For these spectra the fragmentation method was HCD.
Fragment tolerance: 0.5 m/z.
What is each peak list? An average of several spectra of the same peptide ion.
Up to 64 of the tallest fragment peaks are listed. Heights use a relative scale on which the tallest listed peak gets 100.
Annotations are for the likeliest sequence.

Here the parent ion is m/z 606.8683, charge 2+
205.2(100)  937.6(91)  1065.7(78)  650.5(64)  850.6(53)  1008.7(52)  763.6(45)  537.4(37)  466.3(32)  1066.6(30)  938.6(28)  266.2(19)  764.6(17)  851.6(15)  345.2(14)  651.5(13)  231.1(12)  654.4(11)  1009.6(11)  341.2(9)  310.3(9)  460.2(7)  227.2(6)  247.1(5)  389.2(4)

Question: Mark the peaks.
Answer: 266.2: y2, 466.3: y4, 537.4: y5, 650.5: y6, 763.6: y7, 850.6: y8, 937.6: y9, 1008.7: y10, 1065.7: y11, 205.2: b2, 460.2: y9-H2O++, 345.2: b4-H2O, 651.5: y6 iso1, 764.6: y7 iso1, 851.6: y8 iso1, 938.6: y9 iso1, 1009.6: y10 iso1

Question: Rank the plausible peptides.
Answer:
  FGASSLLASLL(+6)K - very strong, 99%

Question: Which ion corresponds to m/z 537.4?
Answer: m/z 537.4 is identified as y5, representing the last 5 residues (ASLLK), charge 1+.